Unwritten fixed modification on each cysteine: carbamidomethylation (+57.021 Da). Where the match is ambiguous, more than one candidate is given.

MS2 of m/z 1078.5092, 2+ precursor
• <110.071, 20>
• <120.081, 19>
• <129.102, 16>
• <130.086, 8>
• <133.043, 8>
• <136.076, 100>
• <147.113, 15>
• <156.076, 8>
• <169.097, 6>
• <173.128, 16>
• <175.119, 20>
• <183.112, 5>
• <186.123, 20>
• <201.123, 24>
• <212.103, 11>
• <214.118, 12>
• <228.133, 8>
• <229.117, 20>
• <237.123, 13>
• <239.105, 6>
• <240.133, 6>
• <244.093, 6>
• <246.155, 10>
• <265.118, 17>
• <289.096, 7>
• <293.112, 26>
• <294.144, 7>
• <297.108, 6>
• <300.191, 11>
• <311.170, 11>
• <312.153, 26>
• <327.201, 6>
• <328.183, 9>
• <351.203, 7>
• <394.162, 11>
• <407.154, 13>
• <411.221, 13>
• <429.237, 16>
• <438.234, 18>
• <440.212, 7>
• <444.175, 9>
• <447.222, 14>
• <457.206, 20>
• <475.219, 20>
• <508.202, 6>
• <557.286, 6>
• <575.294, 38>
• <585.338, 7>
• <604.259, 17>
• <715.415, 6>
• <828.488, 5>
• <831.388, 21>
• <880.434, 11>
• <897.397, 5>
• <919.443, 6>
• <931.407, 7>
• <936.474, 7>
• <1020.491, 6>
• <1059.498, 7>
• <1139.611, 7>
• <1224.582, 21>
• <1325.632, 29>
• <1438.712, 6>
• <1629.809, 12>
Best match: [Gln->pyro-Glu]-QVTYENLTFGTCAIHSGFK (confidence 0.99)
Mods: cyclisation to pyroglutamate on the N-terminus; Formula: C97H142N24O30S; Error: -0.3 ppm; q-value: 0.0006; Observed mass: 2155.004 Da; Order not shown by the fragments: Q1-T3, F9-G10, C12-I14, G17-F18
Fragment annotation:
• <110.071, 20> "immonium H"
• <120.081, 19> "immonium F"
• <129.102, 16> "y1-18"
• <130.086, 8> "y1-17"
• <133.043, 8> "immonium C(cam)"
• <136.076, 100> "immonium Y"
• <147.113, 15> "y1"
• <156.076, 8> "none"
• <169.097, 6> "none"
• <173.128, 16> "int VT-28"
• <175.119, 20> "none"
• <183.112, 5> "a2"
• <186.123, 20> "none"
• <201.123, 24> "int VT"
• <212.103, 11> "none"
• <214.118, 12> "none"
• <228.133, 8> "int NL"
• <229.117, 20> "none"
• <237.123, 13> "int TY-28"
• <239.105, 6> "none"
• <240.133, 6> "none"
• <244.093, 6> "int EN"
• <246.155, 10> "none"
• <265.118, 17> "int TY"
• <289.096, 7> "none"
• <293.112, 26> "int YE"
• <294.144, 7> "b3-18"
• <297.108, 6> "none"
• <300.191, 11> "none"
• <311.170, 11> "none"
• <312.153, 26> "b3"
• <327.201, 6> "none"
• <328.183, 9> "none"
• <351.203, 7> "y3"
• <394.162, 11> "int TYE"
• <407.154, 13> "int YEN"
• <411.221, 13> "none"
• <429.237, 16> "none"
• <438.234, 18> "y4"
• <440.212, 7> "none"
• <444.175, 9> "none"
• <447.222, 14> "a4"
• <457.206, 20> "b4-18"
• <475.219, 20> "b4"
• <508.202, 6> "int TYEN"
• <557.286, 6> "y5-18"
• <575.294, 38> "y5"
• <585.338, 7> "none"
• <604.259, 17> "b5"
• <715.415, 6> "none"
• <828.488, 5> "none"
• <831.388, 21> "b7"
• <880.434, 11> "none"
• <897.397, 5> "none"
• <919.443, 6> "y8"
• <931.407, 7> "none"
• <936.474, 7> "none"
• <1020.491, 6> "y9"
• <1059.498, 7> "y10-18"
• <1139.611, 7> "none"
• <1224.582, 21> "y11"
• <1325.632, 29> "y12"
• <1438.712, 6> "y13"
• <1629.809, 12> "none"

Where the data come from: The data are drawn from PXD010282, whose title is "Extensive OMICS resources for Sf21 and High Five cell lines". The study's record names Spodoptera frugiperda and Trichoplusia ni. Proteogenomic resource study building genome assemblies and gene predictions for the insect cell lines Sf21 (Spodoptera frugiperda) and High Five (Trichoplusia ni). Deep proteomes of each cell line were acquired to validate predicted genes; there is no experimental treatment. Conditions of this sample: strain: Sf21; material: cells; extract: tryptic peptides, high pH reversed-phase prefractionated; method: MaxQuant Andromeda peak list, HCD FTMS. The sample was digested using trypsin. Note that fragments of known charge are reported as if singly charged.